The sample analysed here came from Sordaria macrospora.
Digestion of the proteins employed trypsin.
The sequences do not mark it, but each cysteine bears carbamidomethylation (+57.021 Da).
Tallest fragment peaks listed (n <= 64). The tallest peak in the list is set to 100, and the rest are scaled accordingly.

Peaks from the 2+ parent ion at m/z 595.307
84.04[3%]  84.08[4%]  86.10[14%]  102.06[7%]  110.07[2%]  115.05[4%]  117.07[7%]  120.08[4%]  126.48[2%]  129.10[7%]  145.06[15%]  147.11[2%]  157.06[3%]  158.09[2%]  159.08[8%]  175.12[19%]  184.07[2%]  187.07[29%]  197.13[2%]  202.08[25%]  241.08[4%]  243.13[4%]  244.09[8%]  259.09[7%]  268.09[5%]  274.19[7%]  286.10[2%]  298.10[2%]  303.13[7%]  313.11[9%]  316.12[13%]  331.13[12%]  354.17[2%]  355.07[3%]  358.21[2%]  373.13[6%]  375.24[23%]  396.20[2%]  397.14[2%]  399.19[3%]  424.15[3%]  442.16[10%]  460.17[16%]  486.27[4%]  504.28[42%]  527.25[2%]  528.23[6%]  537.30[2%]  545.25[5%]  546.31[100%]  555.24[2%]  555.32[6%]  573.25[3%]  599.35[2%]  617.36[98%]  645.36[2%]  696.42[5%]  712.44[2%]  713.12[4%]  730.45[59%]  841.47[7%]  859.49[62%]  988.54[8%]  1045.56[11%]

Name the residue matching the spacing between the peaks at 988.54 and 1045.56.
The gap equals 57.02 and corresponds to glycine (G), which has a residue mass of 57.02.

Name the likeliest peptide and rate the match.
SGGEEILETVR
Match probability: 99%

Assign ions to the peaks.
mz,ion
617.36,y5
859.49,y7
730.45,y6
504.28,y4
187.07,int GE
202.08,b3
375.24,y3
175.12,y1
460.17,b5
145.06,b2
86.10,imm L/I
316.12,int GEE
331.13,b4
1045.56,y9
442.16,b5-18
313.11,b4-18
159.08,int GE-28
988.54,y8
244.09,int GGE
102.06,imm E
303.13,a4
117.07,a2
274.19,y2
841.47,y7-18
259.09,int EE
373.13,int GGEE
486.27,y4-18
115.05,int GG
241.08,int EE-18
243.13,int EI
573.25,b6
84.04,imm E-18
599.35,y5-18
358.21,y3-17
298.10,int GEE-18
184.07,b3-18
712.44,y6-18
158.09,y1-17
555.24,b6-18

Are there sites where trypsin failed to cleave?
No missed cleavages.